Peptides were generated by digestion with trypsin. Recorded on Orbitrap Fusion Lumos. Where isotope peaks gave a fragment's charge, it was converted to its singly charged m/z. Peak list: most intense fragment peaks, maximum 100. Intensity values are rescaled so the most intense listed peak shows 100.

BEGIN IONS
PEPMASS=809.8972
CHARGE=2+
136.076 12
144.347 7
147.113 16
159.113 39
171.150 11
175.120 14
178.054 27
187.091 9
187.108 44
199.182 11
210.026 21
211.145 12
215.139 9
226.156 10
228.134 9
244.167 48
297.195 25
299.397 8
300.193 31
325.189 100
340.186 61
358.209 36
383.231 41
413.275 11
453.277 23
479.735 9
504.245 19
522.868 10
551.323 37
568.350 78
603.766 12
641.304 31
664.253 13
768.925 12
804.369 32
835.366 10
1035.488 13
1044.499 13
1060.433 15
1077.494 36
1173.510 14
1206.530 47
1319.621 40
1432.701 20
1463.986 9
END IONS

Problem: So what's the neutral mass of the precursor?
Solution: 1617.780 Da, calculated as (m/z − 1.00728) × 2.

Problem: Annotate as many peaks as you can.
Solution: 136.08: immonium Y; 147.11: y1+; 159.11: a2+; 187.11: b2+; 300.19: b3+; 413.28: b4+; 504.25: y4+; 603.77: y9++; 641.30: y5+; 804.37: y6+; 1077.49: y8+; 1206.53: y9+; 1319.62: y10+; 1432.70: y11+

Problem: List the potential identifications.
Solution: SVILEC(+57.02)LYHQNDK [very high, 99%]

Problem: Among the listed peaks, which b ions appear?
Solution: b2, b3 and b4.